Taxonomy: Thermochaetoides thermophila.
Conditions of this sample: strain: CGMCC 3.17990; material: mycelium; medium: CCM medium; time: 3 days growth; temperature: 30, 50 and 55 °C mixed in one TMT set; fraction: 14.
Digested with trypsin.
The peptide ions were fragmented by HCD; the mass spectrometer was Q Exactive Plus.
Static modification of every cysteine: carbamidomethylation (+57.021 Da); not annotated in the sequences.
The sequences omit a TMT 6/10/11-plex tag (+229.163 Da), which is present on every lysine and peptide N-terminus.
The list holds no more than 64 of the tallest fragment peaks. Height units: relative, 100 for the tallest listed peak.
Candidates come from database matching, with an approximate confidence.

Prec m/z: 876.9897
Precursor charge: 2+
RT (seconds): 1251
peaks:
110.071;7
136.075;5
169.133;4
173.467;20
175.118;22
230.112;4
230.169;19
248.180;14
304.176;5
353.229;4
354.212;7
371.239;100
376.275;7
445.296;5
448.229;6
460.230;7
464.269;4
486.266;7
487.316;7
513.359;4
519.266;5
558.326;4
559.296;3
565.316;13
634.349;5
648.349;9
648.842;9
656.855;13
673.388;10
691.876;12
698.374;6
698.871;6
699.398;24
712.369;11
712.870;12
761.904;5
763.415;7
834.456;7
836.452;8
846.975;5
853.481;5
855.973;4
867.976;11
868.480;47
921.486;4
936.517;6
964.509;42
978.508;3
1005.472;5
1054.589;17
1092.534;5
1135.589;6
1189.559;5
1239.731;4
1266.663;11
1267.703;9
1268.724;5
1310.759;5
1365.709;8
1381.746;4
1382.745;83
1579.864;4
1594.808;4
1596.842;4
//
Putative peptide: TRPDLAAALEDPVR [0.90]
Elemental formula: C73[13C]4H130N21[15N]O24 | Theoretical neutral mass: 1751.9733 Da | Matched intensity: 50% | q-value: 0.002
Explained peaks: y1 = 175.12, y3 = 371.24, y4 = 486.27, y10 = 1054.59, y12 = 1266.66, b2 = 487.32, b4 = 699.40, b11 = 1382.75, b11²⁺ = 691.88, y3-H2O = 353.23, y3-NH3 = 354.21, b11-NH3 = 1365.71, parent-NH3²⁺ = 868.48, whole tag = 230.17